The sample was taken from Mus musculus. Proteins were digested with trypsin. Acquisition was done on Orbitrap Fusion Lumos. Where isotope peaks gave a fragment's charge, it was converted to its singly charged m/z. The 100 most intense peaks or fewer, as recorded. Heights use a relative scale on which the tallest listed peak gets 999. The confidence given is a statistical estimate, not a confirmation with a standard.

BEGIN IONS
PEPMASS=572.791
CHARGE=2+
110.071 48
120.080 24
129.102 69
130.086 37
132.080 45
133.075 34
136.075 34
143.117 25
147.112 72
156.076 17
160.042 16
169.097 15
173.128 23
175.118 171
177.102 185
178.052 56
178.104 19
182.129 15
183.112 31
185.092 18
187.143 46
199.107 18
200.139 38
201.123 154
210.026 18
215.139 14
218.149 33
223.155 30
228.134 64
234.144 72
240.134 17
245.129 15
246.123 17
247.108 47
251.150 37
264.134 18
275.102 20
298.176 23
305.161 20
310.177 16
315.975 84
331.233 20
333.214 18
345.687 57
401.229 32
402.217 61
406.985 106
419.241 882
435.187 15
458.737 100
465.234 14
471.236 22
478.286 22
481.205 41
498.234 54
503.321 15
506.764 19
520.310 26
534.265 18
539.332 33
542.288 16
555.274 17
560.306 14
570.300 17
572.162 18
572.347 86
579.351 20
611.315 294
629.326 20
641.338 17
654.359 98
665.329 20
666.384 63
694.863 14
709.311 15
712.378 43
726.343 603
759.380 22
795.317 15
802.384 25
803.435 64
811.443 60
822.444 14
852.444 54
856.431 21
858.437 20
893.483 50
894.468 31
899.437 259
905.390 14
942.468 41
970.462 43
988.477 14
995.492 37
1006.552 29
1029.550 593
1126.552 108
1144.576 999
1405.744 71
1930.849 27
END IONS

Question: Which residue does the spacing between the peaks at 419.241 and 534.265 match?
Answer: The two peaks differ by 115.024; this matches aspartate (D), residue mass 115.027.

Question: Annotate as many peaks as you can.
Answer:
120.080  immonium F
175.118  y1
201.123  a2
245.129  internal PF
298.176  a3
305.161  y2-NH3
345.687  y5^2
401.229  y3-H2O
402.217  y3-NH3
419.241  y3
458.737  y7^2
498.234  internal PERD
506.764  y8-NH3^2
534.265  y4
611.315  b5
709.311  b6-NH3
726.343  b6
802.384  y6-NH3
899.437  y7-NH3
942.468  a8
970.462  b8
1029.550  y8
1144.576  p

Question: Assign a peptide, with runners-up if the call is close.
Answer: DLPERDPFR
Confidence: high, 99%

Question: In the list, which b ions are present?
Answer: b5, b6 and b8.

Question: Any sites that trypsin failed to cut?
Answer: 1; cleavage was missed after R5.

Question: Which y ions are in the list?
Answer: y1, y3, y4, y5, y7 and y8.